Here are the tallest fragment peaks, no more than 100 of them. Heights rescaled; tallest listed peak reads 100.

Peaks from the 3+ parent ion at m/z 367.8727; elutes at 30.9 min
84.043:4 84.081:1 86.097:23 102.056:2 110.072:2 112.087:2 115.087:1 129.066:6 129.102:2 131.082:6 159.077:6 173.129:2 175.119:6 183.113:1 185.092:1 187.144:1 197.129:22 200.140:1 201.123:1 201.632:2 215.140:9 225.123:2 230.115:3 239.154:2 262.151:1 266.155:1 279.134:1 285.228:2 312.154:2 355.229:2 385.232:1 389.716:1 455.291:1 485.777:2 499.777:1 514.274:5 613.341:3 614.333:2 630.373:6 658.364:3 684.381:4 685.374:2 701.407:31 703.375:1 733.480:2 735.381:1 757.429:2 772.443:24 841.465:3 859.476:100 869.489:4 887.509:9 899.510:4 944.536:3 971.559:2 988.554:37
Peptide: EISAAVERAR
Conf.: very strong, 99%
Runners-up: nothing close
Modifications: none
Formula: C45H80N16O16
Theoretical neutral mass: 1100.5938 Da
Mass error: +2.2 ppm
Matched intensity: 66%
Bond coverage: 7 of 9
Organism: Homo sapiens
Neutral mass: 1100.596 Da
Stretches of unproven order: E1-I2, R8-A9
Explained peaks: 86.097 [immonium L/I] | 102.056 [a1+] | 112.087 [immonium R-NH3] | 131.082 [int(SA-CO)] | 159.077 [int(SA)] | 173.129 [int(IS-CO)] | 175.119 [y1+] | 183.113 [int(IS-H2O)] | 201.123 [int(IS)] | 201.632 [y3++] | 215.140 [a2+] | 225.123 [b2-H2O+] | 230.115 [int(SAA)] | 266.155 [y4++] | 312.154 [b3-H2O+] | 385.232 [y3-NH3+] | 514.274 [y4-NH3+] | 613.341 [y5-NH3+] | 630.373 [y5+] | 684.381 [y6-NH3+] | 701.407 [y6+] | 772.443 [y7+] | 841.465 [y8-H2O+] | 859.476 [y8+]

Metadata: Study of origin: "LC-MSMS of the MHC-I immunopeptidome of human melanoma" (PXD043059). Species of origin: Homo sapiens. Sample details: extract: MHC class I immunoprecipitated peptides. Proteolytic digestion was not part of the sample preparation. MS/MS acquired on orbitrap.